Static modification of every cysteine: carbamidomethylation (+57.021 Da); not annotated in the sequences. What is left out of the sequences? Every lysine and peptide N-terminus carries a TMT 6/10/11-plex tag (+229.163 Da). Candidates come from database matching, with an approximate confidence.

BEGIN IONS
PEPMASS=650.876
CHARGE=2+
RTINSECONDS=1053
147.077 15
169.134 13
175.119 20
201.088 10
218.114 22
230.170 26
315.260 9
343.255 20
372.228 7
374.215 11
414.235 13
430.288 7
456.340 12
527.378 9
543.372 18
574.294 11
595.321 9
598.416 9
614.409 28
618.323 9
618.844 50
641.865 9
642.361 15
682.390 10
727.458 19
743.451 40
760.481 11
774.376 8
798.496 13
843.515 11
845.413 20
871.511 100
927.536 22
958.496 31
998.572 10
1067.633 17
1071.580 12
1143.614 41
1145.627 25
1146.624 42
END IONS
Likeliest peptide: LLAAEAEAQR
Match confidence: firm, 99%
Alternatives: none
Modifications: only the fixed ones
Theoretical neutral mass: 1299.7350 Da
Organism: Chlamydomonas reinhardtii
Peak assignments: [(175.119, "y(1)"), (374.215, "y(3)"), (574.294, "y(5)"), (774.376, "y(7)"), (845.413, "y(8)"), (958.496, "y(9)"), (343.255, "b(1)"), (456.340, "b(2)"), (527.378, "b(3)"), (598.416, "b(4)"), (727.458, "b(5)"), (798.496, "b(6)"), (927.536, "b(7)"), (998.572, "b(8)"), (315.260, "a(1)"), (641.865, "precursor-H2O(2+)"), (642.361, "precursor-NH3(2+)"), (230.170, "intact tag")]

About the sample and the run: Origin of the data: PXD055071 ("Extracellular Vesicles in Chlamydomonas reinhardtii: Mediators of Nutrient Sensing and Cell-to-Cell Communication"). Species: Chlamydomonas reinhardtii. The protease here was trypsin. Which instrument and fragmentation? Orbitrap Fusion and HCD.